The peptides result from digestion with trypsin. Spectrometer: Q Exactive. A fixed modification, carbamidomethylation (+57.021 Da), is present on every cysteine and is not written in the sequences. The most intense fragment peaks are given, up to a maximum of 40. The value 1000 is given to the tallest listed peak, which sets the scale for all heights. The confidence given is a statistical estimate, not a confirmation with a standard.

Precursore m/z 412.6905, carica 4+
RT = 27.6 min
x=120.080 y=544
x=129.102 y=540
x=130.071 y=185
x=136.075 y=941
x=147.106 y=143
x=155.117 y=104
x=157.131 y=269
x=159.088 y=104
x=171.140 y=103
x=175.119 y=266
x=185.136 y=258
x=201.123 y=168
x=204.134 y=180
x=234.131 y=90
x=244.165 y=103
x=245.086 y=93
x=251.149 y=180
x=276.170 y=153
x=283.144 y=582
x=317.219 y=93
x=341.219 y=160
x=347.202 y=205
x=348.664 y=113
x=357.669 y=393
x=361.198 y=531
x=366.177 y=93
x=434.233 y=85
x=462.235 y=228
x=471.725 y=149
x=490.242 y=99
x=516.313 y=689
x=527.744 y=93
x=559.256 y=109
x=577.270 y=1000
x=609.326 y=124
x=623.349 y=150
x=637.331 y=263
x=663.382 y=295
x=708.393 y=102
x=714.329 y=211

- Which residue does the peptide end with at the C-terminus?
  Arginine (R)

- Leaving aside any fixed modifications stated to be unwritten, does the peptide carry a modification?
  Nope.

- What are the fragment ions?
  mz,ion
120.08,Imm-F
175.12,y1
251.15,int LH
276.17,b2
347.20,b3
348.66,y5-H2O 2+
357.67,y5 2+
361.20,y2
366.18,int DLH
462.24,b4
471.73,y7 2+
490.24,y3
559.26,b5-H2O
714.33,y5

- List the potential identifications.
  {"KFADDEDLHSEWR": "high"}